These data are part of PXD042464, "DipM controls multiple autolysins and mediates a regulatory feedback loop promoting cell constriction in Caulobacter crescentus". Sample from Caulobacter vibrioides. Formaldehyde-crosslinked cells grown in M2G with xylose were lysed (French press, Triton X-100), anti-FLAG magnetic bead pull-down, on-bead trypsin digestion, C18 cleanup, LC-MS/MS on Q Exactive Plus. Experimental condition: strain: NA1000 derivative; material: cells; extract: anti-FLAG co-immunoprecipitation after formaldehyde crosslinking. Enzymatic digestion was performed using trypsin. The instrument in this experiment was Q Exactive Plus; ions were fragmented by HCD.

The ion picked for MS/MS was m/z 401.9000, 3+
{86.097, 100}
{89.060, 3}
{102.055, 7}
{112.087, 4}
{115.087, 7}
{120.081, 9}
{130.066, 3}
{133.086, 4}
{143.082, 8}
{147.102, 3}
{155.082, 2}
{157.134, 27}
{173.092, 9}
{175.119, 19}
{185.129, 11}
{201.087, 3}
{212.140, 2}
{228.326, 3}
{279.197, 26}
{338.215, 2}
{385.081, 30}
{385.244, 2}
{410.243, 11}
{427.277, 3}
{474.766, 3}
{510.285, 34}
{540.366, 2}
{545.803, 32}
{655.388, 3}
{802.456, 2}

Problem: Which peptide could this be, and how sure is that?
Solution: {"LAAEFDLIRR": "99%"}

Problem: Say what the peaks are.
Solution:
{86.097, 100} Imm-L/I
{89.060, 3} ?
{102.055, 7} Imm-E
{112.087, 4} Imm-R-NH3
{115.087, 7} int. AA-CO
{120.081, 9} Imm-F
{130.066, 3} ?
{133.086, 4} ?
{143.082, 8} int. AA
{147.102, 3} ?
{155.082, 2} ?
{157.134, 27} a2
{173.092, 9} int. AE-CO
{175.119, 19} y1
{185.129, 11} b2
{201.087, 3} int. AE
{212.140, 2} ?
{228.326, 3} ?
{279.197, 26} y4²⁺
{338.215, 2} ?
{385.081, 30} ?
{385.244, 2} ?
{410.243, 11} y6²⁺
{427.277, 3} y3-NH3
{474.766, 3} y7²⁺
{510.285, 34} y8²⁺
{540.366, 2} y4-NH3
{545.803, 32} y9²⁺
{655.388, 3} y5-NH3
{802.456, 2} y6-NH3

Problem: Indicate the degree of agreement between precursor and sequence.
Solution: Theory gives m/z 401.8997; the error is then +0.8 ppm.